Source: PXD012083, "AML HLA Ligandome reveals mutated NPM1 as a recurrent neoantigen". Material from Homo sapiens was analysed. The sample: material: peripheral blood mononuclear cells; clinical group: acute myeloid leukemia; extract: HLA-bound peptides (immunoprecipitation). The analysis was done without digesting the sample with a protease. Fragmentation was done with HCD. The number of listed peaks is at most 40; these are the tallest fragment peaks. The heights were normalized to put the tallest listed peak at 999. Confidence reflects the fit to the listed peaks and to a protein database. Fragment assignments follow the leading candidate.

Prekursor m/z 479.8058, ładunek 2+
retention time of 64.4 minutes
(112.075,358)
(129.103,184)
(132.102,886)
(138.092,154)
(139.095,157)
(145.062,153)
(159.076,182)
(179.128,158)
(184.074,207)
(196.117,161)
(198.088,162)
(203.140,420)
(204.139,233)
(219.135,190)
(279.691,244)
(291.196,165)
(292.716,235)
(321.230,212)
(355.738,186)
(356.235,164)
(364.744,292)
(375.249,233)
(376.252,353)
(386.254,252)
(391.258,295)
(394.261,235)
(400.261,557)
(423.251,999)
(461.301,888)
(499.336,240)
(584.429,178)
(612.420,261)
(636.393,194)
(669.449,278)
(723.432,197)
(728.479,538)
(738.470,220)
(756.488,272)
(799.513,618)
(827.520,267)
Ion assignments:
y1 132.102
a7 728.479
y2 203.140
b6 669.449
b7 756.488
b8 827.520
b5 612.420
b3 386.254
b4 499.336
b7-H2O 738.470
a5 584.429
ID: TRKLLGSAL
Chance of being right: 0.99
Mods: none; Theoretical neutral mass: 957.5971 Da; Bonds covered: 6 of 8; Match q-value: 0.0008; Neutral mass: 957.597 Da; Residues the ladder does not order: T1-K3